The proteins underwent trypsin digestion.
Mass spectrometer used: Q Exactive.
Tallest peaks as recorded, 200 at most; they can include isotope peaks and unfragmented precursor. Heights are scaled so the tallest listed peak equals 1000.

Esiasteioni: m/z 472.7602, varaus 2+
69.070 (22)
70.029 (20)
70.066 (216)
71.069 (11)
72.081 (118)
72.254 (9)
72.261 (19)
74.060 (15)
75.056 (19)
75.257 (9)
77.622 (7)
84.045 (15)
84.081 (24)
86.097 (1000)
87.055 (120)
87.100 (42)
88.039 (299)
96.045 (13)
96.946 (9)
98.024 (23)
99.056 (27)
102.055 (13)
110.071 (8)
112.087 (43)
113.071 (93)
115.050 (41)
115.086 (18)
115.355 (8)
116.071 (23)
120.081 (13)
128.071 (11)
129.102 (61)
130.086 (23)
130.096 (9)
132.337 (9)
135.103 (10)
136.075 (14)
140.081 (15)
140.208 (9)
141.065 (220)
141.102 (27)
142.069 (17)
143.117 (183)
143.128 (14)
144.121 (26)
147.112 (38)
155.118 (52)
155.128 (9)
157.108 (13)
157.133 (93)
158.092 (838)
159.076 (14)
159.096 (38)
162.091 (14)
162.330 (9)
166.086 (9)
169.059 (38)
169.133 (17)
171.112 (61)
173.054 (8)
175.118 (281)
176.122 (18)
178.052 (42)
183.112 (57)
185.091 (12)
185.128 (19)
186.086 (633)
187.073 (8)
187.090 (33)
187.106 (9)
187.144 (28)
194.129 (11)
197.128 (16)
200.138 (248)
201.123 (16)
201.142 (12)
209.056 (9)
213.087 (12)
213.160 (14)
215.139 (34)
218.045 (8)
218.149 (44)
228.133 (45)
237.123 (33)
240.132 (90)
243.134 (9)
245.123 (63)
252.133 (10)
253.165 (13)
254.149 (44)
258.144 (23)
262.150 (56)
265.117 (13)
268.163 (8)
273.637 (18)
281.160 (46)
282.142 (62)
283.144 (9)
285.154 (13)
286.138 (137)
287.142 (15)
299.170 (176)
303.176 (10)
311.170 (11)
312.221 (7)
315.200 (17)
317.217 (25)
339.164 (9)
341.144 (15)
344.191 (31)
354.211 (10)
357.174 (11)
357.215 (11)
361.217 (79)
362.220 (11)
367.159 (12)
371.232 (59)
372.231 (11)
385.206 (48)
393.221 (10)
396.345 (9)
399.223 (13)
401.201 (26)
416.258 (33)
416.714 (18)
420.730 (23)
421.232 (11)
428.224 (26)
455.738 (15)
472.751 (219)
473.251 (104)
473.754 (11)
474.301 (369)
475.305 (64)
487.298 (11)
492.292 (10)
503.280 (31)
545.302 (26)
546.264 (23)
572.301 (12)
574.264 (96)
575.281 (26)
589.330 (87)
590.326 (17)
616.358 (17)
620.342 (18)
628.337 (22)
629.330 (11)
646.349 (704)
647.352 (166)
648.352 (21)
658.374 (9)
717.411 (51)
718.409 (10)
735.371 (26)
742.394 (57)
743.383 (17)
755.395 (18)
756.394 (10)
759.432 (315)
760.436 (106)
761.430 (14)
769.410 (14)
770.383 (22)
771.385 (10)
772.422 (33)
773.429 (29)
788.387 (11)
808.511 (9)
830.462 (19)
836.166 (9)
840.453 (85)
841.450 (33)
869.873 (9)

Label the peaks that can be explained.
175.118 -> y1 +R; 262.150 -> y2 +S; 361.217 -> y3 +V; 589.330 -> y5 +DI; 646.349 -> y6 +G; 759.432 -> y7 +I; 830.462 -> y8 +A; 186.086 -> b2 +NA; 299.170 -> b3 +I; 157.108 -> y1-H2O; 245.123 -> y2-NH3; 344.191 -> y3-NH3; 572.301 -> y5-NH3; 628.337 -> y6-H2O; 169.059 -> b2-NH3; 281.160 -> b3-H2O; 282.142 -> b3-NH3; 339.164 -> b4-NH3; 87.055 -> a1; 158.092 -> a2; 143.117 -> int IG-CO; 157.133 -> int AI-CO; 171.112 -> int IG; 173.054 -> int GD; 185.128 -> int AI; 187.106 -> int VS; 213.160 -> int IV; 286.138 -> int IGD; 357.174 -> int AIGD; 385.206 -> int GDIV; 399.223 -> int IGDI; 72.081 -> Imm-V; 86.097 -> Imm-L/I; 88.039 -> Imm-D; 112.087 -> Imm-R-NH3; 87.100 -> Imm-L/I 13C; 144.121 -> int IG-CO 13C; 159.096 -> a2 13C; 176.122 -> y1 13C; 187.090 -> b2 13C; 283.144 -> b3-NH3 13C; 287.142 -> int IGD 13C; 362.220 -> y3 13C; 647.352 -> y6 13C; 648.352 -> y6 13C2; 760.436 -> y7 13C

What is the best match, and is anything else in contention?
{"NAIGDIVSR": "firm"}

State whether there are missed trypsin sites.
It has none.

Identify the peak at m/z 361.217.
mz=361.217; ion=y3; description=the last 3 residues (VSR), charge 1+